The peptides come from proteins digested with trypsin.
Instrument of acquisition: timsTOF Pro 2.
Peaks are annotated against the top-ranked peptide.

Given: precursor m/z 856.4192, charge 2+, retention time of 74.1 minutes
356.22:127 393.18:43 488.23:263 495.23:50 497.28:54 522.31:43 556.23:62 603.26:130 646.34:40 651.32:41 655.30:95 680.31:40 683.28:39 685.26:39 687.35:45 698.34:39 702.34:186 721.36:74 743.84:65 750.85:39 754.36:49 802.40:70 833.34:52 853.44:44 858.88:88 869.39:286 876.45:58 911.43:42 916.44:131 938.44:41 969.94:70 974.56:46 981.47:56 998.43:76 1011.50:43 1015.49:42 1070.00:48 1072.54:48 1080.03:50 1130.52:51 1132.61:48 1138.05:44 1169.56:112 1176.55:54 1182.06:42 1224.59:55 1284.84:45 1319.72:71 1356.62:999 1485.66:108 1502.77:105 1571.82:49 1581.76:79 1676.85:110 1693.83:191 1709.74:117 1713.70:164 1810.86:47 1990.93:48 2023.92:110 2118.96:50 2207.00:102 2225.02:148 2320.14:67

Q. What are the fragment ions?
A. 488.23 [y4+]; 603.26 [y5+ +D]; 702.34 [y6+ +V]; 916.44 [y8+ +DV]; 1015.49 [y9+ +V]; 1130.52 [y10+ +D]; 1356.62 [y12+ +PE]; 1485.66 [y13+ +E]; 356.22 [b3+ +LLE]; 911.43 [b8+]; 1224.59 [b11+ +VVD]; 655.30 [int(PEDVDV)]

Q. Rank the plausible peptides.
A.
1. LLEPEDVDVVDPDEK, 0.99

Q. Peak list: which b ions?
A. b3, b8 and b11.

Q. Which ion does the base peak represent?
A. The peak at m/z 1356.62 comes from y12+, that is, the last 12 residues (PEDVDVVDPDEK), charge 1+.